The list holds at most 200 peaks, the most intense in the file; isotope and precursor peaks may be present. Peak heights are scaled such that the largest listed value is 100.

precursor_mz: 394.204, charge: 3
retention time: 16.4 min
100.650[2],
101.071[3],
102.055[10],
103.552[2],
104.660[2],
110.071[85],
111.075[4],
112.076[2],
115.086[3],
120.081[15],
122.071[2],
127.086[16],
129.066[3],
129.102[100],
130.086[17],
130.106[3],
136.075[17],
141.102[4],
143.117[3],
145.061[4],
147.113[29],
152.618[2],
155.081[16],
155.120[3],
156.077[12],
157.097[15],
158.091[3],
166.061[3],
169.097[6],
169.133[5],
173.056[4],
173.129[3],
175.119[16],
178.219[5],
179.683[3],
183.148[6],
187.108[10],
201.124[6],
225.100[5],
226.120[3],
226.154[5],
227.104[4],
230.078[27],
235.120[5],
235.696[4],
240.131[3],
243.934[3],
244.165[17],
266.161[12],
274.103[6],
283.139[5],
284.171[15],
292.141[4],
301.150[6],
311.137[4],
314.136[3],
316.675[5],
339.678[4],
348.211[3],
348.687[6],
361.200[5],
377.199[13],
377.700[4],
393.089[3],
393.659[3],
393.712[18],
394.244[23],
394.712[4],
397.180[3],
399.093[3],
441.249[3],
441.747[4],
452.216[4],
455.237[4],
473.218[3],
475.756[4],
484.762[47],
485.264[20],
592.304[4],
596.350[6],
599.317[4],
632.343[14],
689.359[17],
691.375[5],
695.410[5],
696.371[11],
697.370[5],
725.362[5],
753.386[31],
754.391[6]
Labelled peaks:
immonium H 110.071
immonium H isotope 111.075
y1-H2O+ 129.102
y1-NH3+ 130.086
y1-H2O+ isotope 130.106
y1+ 147.113
a2+ 187.108
internal DGG 230.078
y2-H2O+ 266.161
y2+ 284.171
b4-H2O+ 311.137
internal PDT 314.136
y6-H2O++ 339.678
y6++ 348.687
y7++ 377.199
y7++ isotope 377.700
y9++ 455.237
y5+ 599.317
y6+ 696.371
y6+ isotope 697.370
y7+ 753.386
y7+ isotope 754.391
Call: VDGGVGPDTVHK [99%]
PTMs: none
Monoisotopic mass: 1179.5884 Da
Intensity explained: 45%
Backbone bonds with an ion: 6 of 11
Precursor neutral mass: 1179.590 Da
Termini: one end was not made by the enzyme
Order not fixed by the main ion series: V1-G3, G4-V5, D8-V10

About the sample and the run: Synthetic tryptic peptides representing human proteins were made in pools of about 1,000 peptides and measured by LC-MS/MS. Runs differ by peptide pool and by fragmentation method (HCD, CID, ETD, EThCD), to build a spectral library for deep-learning spectrum prediction. Sample conditions: run type: standard; material: synthetic tryptic peptide pool. Instrument and fragmentation method: Orbitrap Fusion ETD, HCD. Source: synthetic peptides.